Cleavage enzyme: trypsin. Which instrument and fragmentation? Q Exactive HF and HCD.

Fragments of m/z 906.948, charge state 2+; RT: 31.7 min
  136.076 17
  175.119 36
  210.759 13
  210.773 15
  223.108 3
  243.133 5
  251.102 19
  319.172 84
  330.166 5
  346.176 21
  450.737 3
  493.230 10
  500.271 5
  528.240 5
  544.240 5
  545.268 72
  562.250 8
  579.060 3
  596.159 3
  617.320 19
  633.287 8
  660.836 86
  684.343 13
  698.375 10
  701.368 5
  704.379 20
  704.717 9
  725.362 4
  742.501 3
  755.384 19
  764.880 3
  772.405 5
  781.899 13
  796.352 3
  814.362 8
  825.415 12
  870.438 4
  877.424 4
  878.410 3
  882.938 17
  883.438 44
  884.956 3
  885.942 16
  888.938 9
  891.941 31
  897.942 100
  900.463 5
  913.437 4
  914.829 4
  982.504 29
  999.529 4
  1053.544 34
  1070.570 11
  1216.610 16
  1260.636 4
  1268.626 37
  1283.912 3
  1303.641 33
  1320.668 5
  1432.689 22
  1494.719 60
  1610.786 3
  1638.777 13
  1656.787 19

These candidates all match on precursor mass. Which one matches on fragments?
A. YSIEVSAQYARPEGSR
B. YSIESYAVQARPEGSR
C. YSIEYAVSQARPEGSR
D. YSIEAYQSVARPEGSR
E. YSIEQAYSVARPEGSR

The answer is YSIESYAVQARPEGSR, option B.

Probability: 99%
Marked peaks:
Y immonium: 136.076
y1: 175.119
a2: 223.108
internal-IE: 243.133
b2: 251.102
y3: 319.172
internal-SIE: 330.166
b3-18: 346.176
y8(2+): 450.737
b4: 493.230
y9(2+): 500.271
y5-17: 528.240
y5: 545.268
b5-18: 562.250
y11(2+): 617.320
y12(2+): 660.836
y6-17: 684.343
y6: 701.368
y13(2+): 725.362
y7-17: 755.384
y7: 772.405
y14(2+): 781.899
b7-18: 796.352
b7: 814.362
y15(2+): 825.415
y8-17: 883.438
prec-18(2+): 897.942
y8: 900.463
b8: 913.437
y9-17: 982.504
y9: 999.529
y10-17: 1053.544
y10: 1070.570
y11-17: 1216.610
b11: 1268.626
y12-17: 1303.641
y12: 1320.668
y13-17: 1432.689
b13: 1494.719
a15: 1610.786
b15: 1638.777